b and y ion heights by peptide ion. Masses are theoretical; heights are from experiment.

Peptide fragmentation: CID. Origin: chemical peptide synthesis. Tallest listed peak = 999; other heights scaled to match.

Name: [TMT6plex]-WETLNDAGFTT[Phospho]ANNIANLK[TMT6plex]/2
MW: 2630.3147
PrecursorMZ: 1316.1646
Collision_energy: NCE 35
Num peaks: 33
376.276 40 y1
489.360 30 y2
545.292 40 b2
603.403 30 y3
634.334 10 y9 2+
646.340 30 b3
674.440 40 y4
758.392 60 y11 2+
759.424 40 b4
787.524 30 y5
873.467 50 b5
879.935 10 y14 2+
901.567 40 y6
936.956 20 y15 2+
988.494 260 b6
993.498 20 y16 2+
1015.610 70 y7
1044.022 40 y17 2+
1059.531 60 b7
1086.647 160 y8
1108.543 10 y18 2+
1116.552 50 b8
1263.621 90 b9
1267.661 999 y9
1364.668 30 b10
1368.709 20 y10
1515.777 20 y11
1545.682 40 b11
1572.798 20 y12
1616.719 20 b12
1643.836 70 y13
1730.762 20 b13
1758.863 10 y14

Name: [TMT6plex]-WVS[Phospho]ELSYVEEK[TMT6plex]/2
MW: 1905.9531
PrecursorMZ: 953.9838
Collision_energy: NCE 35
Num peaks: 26
376.276 320 y1
416.250 220 b1
448.750 30 y5 2+
492.266 60 y6 2+
505.318 210 y2
515.318 240 b2
548.808 20 y7 2+
613.329 100 y8 2+
634.361 250 y3
682.316 40 b3
696.828 10 y9 2+
733.429 270 y4
746.363 20 y10 2+
811.359 110 b4
896.493 999 y5
924.443 180 b5
983.525 410 y6
1011.475 10 b6
1096.609 230 y7
1174.538 40 b7
1225.651 320 y8
1273.607 110 b8
1392.650 60 y9
1402.649 60 b9
1491.718 40 y10
1531.692 80 b10

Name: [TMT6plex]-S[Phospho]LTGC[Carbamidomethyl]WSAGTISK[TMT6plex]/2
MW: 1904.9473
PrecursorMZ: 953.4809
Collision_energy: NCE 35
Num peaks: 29
376.276 999 y1
397.169 147 b1
403.253 32 y6 2+
446.769 42 y7 2+
463.308 715 y2
510.253 42 b2
539.808 42 y8 2+
576.392 294 y3
611.300 63 b3
619.824 63 y9 2+
648.334 21 y10 2+
677.440 294 y4
734.461 789 y5
755.400 63 y12 2+
805.498 578 y6
828.352 399 b5
892.530 883 y7
1014.432 231 b6
1078.609 420 y8
1101.464 42 b7
1172.501 74 b8
1229.522 105 b9
1238.640 210 y9
1295.661 631 y10
1330.570 32 b10
1396.709 305 y11
1443.654 63 b11
1509.793 252 y12
1530.686 84 b12

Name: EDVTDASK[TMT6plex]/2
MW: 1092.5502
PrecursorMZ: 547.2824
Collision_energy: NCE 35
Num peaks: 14
245.077 70 b2
344.145 110 b3
375.713 100 y5 2+
376.276 629 y1
425.248 110 y6 2+
445.193 100 b4
463.308 999 y2
534.345 400 y3
560.220 100 b5
631.257 330 b6
649.372 330 y4
718.289 190 b7
750.419 330 y5
849.488 40 y6

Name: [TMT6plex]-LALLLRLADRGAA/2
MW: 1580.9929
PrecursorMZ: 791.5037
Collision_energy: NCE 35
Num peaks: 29
343.254 50 b1
374.215 230 y4
414.291 60 b2
415.236 20 y8 2+
455.326 10 b6 2+
471.778 10 y9 2+
489.242 20 y5
511.868 10 b7 2+
527.375 40 b3
528.320 30 y10 2+
547.387 30 b8 2+
560.279 40 y6
584.862 30 y11 2+
604.900 180 b9 2+
620.380 30 y12 2+
640.460 80 b4
673.363 110 y7
682.951 160 b10 2+
711.461 210 b11 2+
746.980 999 b12 2+
753.544 70 b5
909.645 40 b6
942.548 30 y9
1022.729 20 b7
1055.632 20 y10
1093.766 30 b8
1168.716 10 y11
1208.793 400 b9
1239.753 30 y12

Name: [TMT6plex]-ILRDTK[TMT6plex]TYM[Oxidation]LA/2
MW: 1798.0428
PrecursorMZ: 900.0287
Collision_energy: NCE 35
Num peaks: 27
343.254 112 b1
350.174 10 y3
414.761 31 b5 2+
456.338 61 b2
486.275 102 y6 2+
513.238 20 y4
536.799 10 y7 2+
593.390 153 b6 2+
594.313 20 y8 2+
612.439 143 b3
614.285 51 y5
643.913 163 b7 2+
672.363 61 y9 2+
725.445 530 b8 2+
727.466 856 b4
728.905 102 y10 2+
798.963 846 b9 2+
828.514 326 b5
855.505 999 b10 2+
971.543 31 y6
1072.591 489 y7
1185.772 41 b6
1187.618 82 y8
1286.820 31 b7
1343.719 10 y9
1449.883 51 b8
1456.803 41 y10

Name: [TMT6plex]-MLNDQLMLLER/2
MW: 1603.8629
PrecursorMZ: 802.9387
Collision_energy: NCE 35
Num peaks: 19
304.162 20 y2
361.211 180 b1
417.246 40 y3
474.295 100 b2
530.330 70 y4
588.338 130 b3
661.370 90 y5
703.365 999 b4
774.454 260 y6
831.423 160 b5
902.513 829 y7
944.507 240 b6
1017.540 80 y8
1075.548 220 b7
1131.583 200 y9
1188.632 200 b8
1244.667 290 y10
1301.716 110 b9
1430.758 220 b10

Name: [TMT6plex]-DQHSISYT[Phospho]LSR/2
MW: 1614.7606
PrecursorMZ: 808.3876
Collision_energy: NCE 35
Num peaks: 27
262.151 130 y2
345.197 669 b1
360.160 20 y5 2+
375.235 509 y3
460.218 30 y7 2+
473.256 340 b2
503.734 20 y8 2+
530.767 60 b7 2+
556.249 100 y4
572.263 210 y9 2+
610.315 300 b3
621.274 400 b8 2+
636.293 100 y10 2+
677.816 140 b9 2+
697.347 340 b4
719.312 210 y5
721.332 60 b10 2+
810.431 60 b5
897.463 120 b6
919.428 170 y7
1006.461 130 y8
1060.526 130 b7
1143.519 999 y9
1241.540 40 b8
1271.578 140 y10
1354.624 70 b9
1441.656 90 b10

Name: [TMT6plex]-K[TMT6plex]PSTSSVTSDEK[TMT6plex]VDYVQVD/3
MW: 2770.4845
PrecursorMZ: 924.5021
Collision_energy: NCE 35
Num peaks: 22
342.744 33 b2 2+
523.816 33 b6 2+
573.350 100 b7 2+
587.428 133 b1
623.874 67 b8 2+
667.390 33 b9 2+
684.481 33 b2
724.904 266 b10 2+
763.383 67 y11 2+
771.513 699 b3
789.425 67 b11 2+
872.561 67 b4
968.054 233 b12 2+
1017.588 300 b13 2+
1075.101 566 b14 2+
1145.693 33 b7
1156.633 433 b15 2+
1194.657 33 y8
1206.167 999 b16 2+
1270.197 366 b17 2+
1323.699 33 y9
1448.800 33 b10

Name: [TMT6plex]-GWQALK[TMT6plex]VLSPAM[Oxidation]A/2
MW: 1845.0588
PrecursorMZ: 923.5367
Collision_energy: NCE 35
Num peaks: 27
405.180 120 y4
473.271 80 b2
492.212 90 y5
571.858 190 b6 2+
587.857 20 y9 2+
601.330 60 b3
605.296 20 y6
621.392 330 b7 2+
672.367 90 b4
677.934 669 b8 2+
687.405 100 y11 2+
704.365 30 y7
721.450 999 b9 2+
769.977 40 b10 2+
780.445 60 y12 2+
785.451 120 b5
805.495 360 b11 2+
879.013 599 b12 2+
1061.623 80 y8
1142.709 120 b6
1174.707 40 y9
1241.777 170 b7
1245.744 30 y10
1354.861 280 b8
1373.802 60 y11
1441.893 320 b9
1609.983 10 b11

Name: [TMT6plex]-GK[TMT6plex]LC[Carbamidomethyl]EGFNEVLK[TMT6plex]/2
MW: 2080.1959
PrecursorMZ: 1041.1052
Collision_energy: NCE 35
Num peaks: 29
376.276 686 y1
489.360 782 y2
518.305 48 y7 2+
552.318 24 b6 2+
588.428 554 y3
625.852 36 b7 2+
644.450 566 b2
682.873 205 b8 2+
717.471 217 y4
747.395 999 b9 2+
757.534 397 b3
796.929 819 b10 2+
831.514 349 y5
853.471 518 b11 2+
898.013 193 y11 2+
917.564 217 b4
978.582 144 y6
1035.604 144 y7
1046.607 409 b5
1103.628 144 b6
1164.646 241 y8
1250.697 289 b7
1324.677 481 y9
1364.740 313 b8
1437.761 397 y10
1493.782 879 b9
1592.851 903 b10
1705.935 927 b11
1795.019 24 y11